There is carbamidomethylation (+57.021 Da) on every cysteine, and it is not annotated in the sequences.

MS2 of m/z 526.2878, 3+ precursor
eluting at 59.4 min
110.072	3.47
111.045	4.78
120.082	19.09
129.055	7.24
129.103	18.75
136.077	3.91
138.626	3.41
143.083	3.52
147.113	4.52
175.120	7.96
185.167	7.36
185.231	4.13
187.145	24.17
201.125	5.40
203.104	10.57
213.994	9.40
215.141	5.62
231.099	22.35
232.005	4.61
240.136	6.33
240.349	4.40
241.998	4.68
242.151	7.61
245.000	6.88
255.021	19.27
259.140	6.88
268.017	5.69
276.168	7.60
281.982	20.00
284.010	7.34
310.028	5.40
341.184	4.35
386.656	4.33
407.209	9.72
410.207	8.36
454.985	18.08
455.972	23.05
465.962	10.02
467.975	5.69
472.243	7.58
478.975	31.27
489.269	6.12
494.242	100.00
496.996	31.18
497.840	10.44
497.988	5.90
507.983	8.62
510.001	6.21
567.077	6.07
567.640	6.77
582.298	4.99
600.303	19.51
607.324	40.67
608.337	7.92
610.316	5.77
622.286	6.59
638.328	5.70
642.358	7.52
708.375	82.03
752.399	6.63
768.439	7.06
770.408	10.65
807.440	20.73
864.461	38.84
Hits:
1. TQ[+0.9840]LQQLGVTLSMTR - confident
Theoretical neutral mass: 1575.8290 Da
Error: +7.9 ppm
Share of listed intensity explained: 53%
Precursor neutral mass: 1575.842 Da
Peaks accounted for:
110.072	3.47 <unassigned>
111.045	4.78 <unassigned>
120.082	19.09 <unassigned>
129.055	7.24 <unassigned>
129.103	18.75 <unassigned>
136.077	3.91 <unassigned>
138.626	3.41 <unassigned>
143.083	3.52 <unassigned>
147.113	4.52 <unassigned>
175.120	7.96 <y1>
185.167	7.36 <unassigned>
185.231	4.13 <unassigned>
187.145	24.17 <internal-TL-CO>
201.125	5.40 <internal-VT>
203.104	10.57 <a2>
213.994	9.40 <unassigned>
215.141	5.62 <internal-TL>
231.099	22.35 <b2>
232.005	4.61 <unassigned>
240.136	6.33 <unassigned>
240.349	4.40 <unassigned>
241.998	4.68 <unassigned>
242.151	7.61 <internal-LQ>
245.000	6.88 <unassigned>
255.021	19.27 <unassigned>
259.140	6.88 <y2-NH3>
268.017	5.69 <unassigned>
276.168	7.60 <y2>
281.982	20.00 <unassigned>
284.010	7.34 <unassigned>
310.028	5.40 <unassigned>
341.184	4.35 <unassigned>
386.656	4.33 <unassigned>
407.209	9.72 <y3>
410.207	8.36 <unassigned>
454.985	18.08 <unassigned>
455.972	23.05 <unassigned>
465.962	10.02 <unassigned>
467.975	5.69 <unassigned>
472.243	7.58 <b4>
478.975	31.27 <unassigned>
489.269	6.12 <unassigned>
494.242	100.00 <y4>
496.996	31.18 <unassigned>
497.840	10.44 <unassigned>
497.988	5.90 <unassigned>
507.983	8.62 <unassigned>
510.001	6.21 <unassigned>
567.077	6.07 <unassigned>
567.640	6.77 <unassigned>
582.298	4.99 <b5-H2O>
600.303	19.51 <b5>
607.324	40.67 <y5>
608.337	7.92 <y11-H2O^2+>
610.316	5.77 <unassigned>
622.286	6.59 <unassigned>
638.328	5.70 <unassigned>
642.358	7.52 <unassigned>
708.375	82.03 <y6>
752.399	6.63 <b7-H2O>
768.439	7.06 <unassigned>
770.408	10.65 <b7>
807.440	20.73 <y7>
864.461	38.84 <y8>

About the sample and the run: Species sampled: Homo sapiens. The proteins underwent trypsin digestion. Fragment ions were generated by HCD.